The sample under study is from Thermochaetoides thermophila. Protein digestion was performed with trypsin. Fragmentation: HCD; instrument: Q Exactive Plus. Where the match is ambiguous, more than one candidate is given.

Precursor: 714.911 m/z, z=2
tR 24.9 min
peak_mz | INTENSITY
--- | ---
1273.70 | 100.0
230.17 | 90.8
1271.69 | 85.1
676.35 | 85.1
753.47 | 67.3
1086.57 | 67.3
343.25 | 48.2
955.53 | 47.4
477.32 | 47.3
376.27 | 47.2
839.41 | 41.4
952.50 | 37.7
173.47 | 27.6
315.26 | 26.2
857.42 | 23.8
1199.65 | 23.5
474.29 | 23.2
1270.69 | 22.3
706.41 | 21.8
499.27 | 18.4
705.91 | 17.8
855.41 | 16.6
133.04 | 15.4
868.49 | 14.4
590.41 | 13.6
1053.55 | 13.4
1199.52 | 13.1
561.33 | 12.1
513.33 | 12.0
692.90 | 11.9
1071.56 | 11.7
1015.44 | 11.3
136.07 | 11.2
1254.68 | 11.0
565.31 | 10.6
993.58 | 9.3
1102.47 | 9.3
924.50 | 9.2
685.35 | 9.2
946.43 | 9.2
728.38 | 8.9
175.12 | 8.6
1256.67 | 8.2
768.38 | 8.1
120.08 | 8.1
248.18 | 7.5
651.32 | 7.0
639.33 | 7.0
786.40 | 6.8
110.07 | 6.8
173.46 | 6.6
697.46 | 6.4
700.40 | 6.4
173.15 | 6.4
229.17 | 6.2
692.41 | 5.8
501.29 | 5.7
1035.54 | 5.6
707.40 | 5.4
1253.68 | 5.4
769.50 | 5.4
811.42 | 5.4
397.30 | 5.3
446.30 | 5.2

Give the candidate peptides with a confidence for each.
[TMT6plex]-LMSDYITK[TMT6plex]
How sure: firm

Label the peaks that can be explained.
230.17 is whole tag; 676.35 is b4; 753.47 is y4; 1086.57 is y7; 343.25 is b1; 955.53 is y6; 477.32 is y2; 376.27 is y1; 839.41 is b5; 952.50 is b6; 315.26 is a1; 474.29 is b2; 706.41 is prec-H2O++ isotope; 705.91 is prec-H2O++; 868.49 is y5; 590.41 is y3; 1053.55 is b7; 561.33 is b3; 136.07 is imm. Y; 924.50 is a6; 1035.54 is b7-H2O; 811.42 is a5; 446.30 is a2

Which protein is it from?
PWWP domain-containing protein (CTHT_0009460, G0S0B8, Chaetomium thermophilum), residues 404 to 411.

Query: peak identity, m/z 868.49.
The peak at m/z 868.49 is the ion y5, which here means the last 5 residues (DYITK), charge 1+.